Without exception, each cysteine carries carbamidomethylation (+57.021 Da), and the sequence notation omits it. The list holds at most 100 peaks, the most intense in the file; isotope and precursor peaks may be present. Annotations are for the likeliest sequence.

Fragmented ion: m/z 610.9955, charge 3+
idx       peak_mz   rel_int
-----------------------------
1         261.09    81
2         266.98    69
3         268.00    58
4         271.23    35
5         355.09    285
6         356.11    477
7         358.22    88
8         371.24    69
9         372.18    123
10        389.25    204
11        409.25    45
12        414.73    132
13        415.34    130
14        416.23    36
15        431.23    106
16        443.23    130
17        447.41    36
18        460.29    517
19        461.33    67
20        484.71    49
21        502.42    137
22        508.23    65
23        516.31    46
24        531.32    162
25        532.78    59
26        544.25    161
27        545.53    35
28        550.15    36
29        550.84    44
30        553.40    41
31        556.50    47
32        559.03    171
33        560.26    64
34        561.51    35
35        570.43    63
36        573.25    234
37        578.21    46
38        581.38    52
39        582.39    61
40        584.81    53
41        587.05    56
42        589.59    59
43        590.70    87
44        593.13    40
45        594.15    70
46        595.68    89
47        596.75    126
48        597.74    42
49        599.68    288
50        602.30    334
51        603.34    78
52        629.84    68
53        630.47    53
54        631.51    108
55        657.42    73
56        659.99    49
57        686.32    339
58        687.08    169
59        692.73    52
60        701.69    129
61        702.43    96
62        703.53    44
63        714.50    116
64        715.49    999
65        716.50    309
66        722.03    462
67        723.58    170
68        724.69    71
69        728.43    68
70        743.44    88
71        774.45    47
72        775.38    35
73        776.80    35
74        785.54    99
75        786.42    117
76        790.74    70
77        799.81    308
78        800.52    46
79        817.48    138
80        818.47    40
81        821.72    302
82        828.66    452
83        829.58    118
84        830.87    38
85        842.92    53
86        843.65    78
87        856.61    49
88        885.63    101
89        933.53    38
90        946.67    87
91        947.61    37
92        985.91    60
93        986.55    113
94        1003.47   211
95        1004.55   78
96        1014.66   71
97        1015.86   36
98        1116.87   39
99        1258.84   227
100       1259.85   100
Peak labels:
261.09 y2
389.25 y3
460.29 y4
702.43 y6
817.48 y7
409.25 y7++
1003.47 y9
502.42 y9++
559.03 y10++
271.23 b2
531.32 b4
602.30 b5
715.49 b6
358.22 b6++
828.66 b7
414.73 b7++
885.63 b8
1014.66 b9
629.84 b11++
686.32 b12++
722.03 b13++
842.92 b15++
371.24 y3-H2O
372.18 y3-NH3
443.23 y4-NH3 or b8++
573.25 y5 or y15+++
461.33 y4 M+1
603.34 b5 M+1
703.53 y6 M+1
716.50 b6 M+1
818.47 y7 M+1
829.58 b7 M+1
1004.55 y9 M+1
1015.86 b9 M+1
Candidate: [+43.0058]-ARFIAILGEDELAQNK [0.70]
Precursor neutral mass: 1829.965 Da

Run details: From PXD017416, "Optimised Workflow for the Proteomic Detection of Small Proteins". Biological source: Bacillus subtilis subsp. subtilis str. 168. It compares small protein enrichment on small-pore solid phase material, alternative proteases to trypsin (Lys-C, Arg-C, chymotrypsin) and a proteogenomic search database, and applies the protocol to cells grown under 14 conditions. Sample conditions: strain: 168 trp+; material: cells; extract: Lys-C digest; method: LTQ Orbitrap Elite, CID. Proteins were cut into peptides with trypsin. The technique used to fragment the peptides was CID. Fragment m/z values are accurate only to about 0.5.